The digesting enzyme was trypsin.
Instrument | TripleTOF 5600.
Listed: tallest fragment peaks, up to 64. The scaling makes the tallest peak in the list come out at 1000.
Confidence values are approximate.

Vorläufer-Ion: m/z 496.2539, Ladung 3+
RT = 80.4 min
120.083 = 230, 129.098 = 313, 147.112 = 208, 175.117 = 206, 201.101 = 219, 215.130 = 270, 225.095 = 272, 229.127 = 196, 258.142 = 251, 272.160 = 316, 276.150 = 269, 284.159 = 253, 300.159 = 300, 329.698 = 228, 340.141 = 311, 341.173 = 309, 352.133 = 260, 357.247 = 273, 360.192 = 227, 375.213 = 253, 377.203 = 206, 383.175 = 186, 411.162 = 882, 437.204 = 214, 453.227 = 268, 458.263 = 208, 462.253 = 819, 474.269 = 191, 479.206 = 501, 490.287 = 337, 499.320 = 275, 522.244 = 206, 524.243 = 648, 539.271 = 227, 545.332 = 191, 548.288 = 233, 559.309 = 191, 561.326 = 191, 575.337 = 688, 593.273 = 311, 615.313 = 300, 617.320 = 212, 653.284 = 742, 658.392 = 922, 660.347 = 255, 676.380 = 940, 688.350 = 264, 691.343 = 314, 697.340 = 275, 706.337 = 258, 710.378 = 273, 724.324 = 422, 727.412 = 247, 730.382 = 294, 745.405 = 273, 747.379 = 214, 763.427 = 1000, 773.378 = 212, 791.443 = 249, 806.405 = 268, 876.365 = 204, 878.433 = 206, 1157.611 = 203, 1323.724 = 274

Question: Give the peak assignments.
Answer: 147.11 -> y(1) | 276.15 -> y(2) | 462.25 -> y(4) | 575.34 -> y(5) | 676.38 -> y(6) | 763.43 -> y(7) | 225.10 -> b(2) | 411.16 -> b(4) | 524.24 -> b(5) | 653.28 -> b(6) | 724.32 -> b(7) | 258.14 -> y(2)-H2O | 745.41 -> y(7)-H2O | 691.34 -> y(13)-H2O(2+)

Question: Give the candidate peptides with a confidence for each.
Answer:
- SHDALEASTLSVEK - 0.99